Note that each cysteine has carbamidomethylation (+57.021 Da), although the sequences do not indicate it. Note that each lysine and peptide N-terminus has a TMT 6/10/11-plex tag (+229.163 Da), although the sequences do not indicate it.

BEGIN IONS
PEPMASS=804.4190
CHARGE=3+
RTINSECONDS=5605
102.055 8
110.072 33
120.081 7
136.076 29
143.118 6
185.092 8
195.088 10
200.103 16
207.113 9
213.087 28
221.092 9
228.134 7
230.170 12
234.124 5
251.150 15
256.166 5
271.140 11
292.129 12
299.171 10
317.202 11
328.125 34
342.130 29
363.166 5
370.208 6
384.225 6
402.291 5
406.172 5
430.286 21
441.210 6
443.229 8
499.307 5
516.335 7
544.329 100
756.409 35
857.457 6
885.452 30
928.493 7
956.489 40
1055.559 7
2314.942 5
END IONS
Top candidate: SINPDEAVAYGAAVQAAILHGD
Certainty: 90%
PTMs: only the fixed ones; Calculated monoisotopic mass: 2410.2331 Da; Cleavages seen: 9 of 21; Peptide ends: one end was not made by the enzyme
Peak identities: 102.055 is imm(E), 110.072 is imm(H), 136.076 is imm(Y), 185.092 is internal PD-CO, 195.088 is internal HG, 200.103 is internal QA, 213.087 is internal PD, 221.092 is internal YG, 228.134 is internal IN, 230.170 is cleaved tag, 251.150 is internal LH, 256.166 is internal AAI, 271.140 is internal QAA, 292.129 is internal AYG, 299.171 is internal AVQ, 317.202 is b1, 328.125 is y3, 342.130 is internal PDE, 363.166 is internal AYGA, 370.208 is internal AAVQ, 384.225 is internal QAAI, 402.291 is a2, 430.286 is b2, 441.210 is y4, 516.335 is a3, 544.329 is b3, 756.409 is b5, 857.457 is a6, 885.452 is b6, 928.493 is a7, 956.489 is b7, 1055.559 is b8

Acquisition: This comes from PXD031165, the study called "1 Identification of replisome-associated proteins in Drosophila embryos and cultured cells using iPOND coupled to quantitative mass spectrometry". Organism(s): Drosophila melanogaster. Conditions of this sample: material: whole embryos; time: 3-5 h after egg laying (post-MZT); extract: iPOND streptavidin pull-down of EdU-labelled nascent chromatin; multiplexed conditions: EdU pulse and thymidine chase replicates. The peptides result from digestion with trypsin. Fragmentation was carried out by HCD.